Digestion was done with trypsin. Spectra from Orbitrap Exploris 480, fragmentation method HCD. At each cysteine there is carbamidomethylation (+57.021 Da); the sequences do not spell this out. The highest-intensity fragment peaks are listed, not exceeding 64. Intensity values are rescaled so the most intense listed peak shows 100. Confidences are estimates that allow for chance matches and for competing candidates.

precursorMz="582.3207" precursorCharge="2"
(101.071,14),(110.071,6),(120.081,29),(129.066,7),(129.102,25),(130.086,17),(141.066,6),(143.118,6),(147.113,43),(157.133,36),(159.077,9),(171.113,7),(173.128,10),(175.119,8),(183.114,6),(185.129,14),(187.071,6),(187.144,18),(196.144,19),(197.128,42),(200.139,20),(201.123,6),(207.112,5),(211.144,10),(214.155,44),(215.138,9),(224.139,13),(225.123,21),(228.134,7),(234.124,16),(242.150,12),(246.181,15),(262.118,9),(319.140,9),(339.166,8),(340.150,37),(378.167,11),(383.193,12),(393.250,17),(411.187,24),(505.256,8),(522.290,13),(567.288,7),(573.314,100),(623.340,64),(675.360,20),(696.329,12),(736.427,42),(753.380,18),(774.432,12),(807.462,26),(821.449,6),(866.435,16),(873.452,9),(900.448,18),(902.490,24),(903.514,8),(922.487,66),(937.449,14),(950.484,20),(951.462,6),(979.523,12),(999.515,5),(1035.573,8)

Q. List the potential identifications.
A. QLDALTEFVK
Estimated probability: 99%

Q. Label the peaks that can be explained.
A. a1 101.07, F immonium 120.08, y1-H2O 129.10, y1-NH3 130.09, y1 147.11, int(AL-CO) 157.13, int(DA-CO) 159.08, int(AL) 185.13, int(DA) 187.07, int(LT-CO) 187.14, int(LT-H2O) 197.13, a2 214.16, int(LT) 215.14, b2-H2O 224.14, b2-NH3 225.12, b2 242.15, y2 246.18, b3-H2O 339.17, b3-NH3 340.15, int(TEF) 378.17, y3 393.25, b4-NH3 411.19, y4 522.29, precursor-H2O++ 573.31, y5 623.34, y6 736.43, b7-H2O 753.38, y7 807.46, b8-H2O 900.45, y8 922.49, b9-H2O 999.52, y9 1035.57

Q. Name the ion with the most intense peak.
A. The identity of the m/z 573.314 peak is precursor-H2O++: the whole peptide after loss of water.